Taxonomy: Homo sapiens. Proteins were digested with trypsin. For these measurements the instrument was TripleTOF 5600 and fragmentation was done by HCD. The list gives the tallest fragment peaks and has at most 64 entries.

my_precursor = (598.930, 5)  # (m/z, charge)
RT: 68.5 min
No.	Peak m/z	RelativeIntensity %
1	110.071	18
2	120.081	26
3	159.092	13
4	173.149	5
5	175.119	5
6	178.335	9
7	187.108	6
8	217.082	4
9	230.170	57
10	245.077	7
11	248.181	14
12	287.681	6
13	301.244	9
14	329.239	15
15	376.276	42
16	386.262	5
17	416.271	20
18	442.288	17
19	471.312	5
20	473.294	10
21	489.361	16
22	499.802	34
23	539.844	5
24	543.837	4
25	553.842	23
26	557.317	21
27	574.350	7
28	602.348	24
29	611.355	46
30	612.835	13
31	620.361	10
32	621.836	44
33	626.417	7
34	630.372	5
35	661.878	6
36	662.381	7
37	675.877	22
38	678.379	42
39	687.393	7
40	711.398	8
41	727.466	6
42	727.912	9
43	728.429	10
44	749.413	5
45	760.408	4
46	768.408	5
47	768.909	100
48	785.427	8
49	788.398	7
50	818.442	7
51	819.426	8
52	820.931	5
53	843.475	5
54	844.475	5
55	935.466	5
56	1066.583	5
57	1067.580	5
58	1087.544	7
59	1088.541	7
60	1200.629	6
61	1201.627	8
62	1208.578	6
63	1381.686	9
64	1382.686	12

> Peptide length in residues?
It has 19 residues.

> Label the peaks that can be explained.
110.071 -> immonium H | 120.081 -> immonium F | 159.092 -> immonium W | 217.082 -> internal-DE-28 | 230.170 -> cleaved tag | 245.077 -> internal-DE | 301.244 -> a1 | 329.239 -> b1 | 376.276 -> y1 | 416.271 -> b2 | 442.288 -> y5(2+) | 473.294 -> internal-K(+229.16)D | 489.361 -> y2 | 499.802 -> y6(2+) | 553.842 -> b5(2+) | 557.317 -> y7(2+) | 574.350 -> a3 | 602.348 -> b3 | 611.355 -> b6(2+) | 612.835 -> y8-18(2+) | 620.361 -> internal-FK(+229.16)D | 621.836 -> y8(2+) | 626.417 -> y3 | 675.877 -> b7(2+) | 678.379 -> y9(2+) | 711.398 -> b8(2+) | 727.466 -> y4 | 727.912 -> y10(2+) | 749.413 -> b4 | 768.909 -> b9(2+) | 785.427 -> y11(2+) | 818.442 -> b10(2+)

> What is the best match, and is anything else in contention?
(+229.16)-VSWFK(+229.16)DEADVLEDDRTHIK(+229.16)
Est. probability: 99%

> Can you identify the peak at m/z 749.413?
You are looking at b4 at m/z 749.413, which corresponds to the first 4 residues (VSWF), charge 1+.

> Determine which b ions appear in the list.
b1, b2, b3, b4, b5, b6, b7, b8, b9 and b10.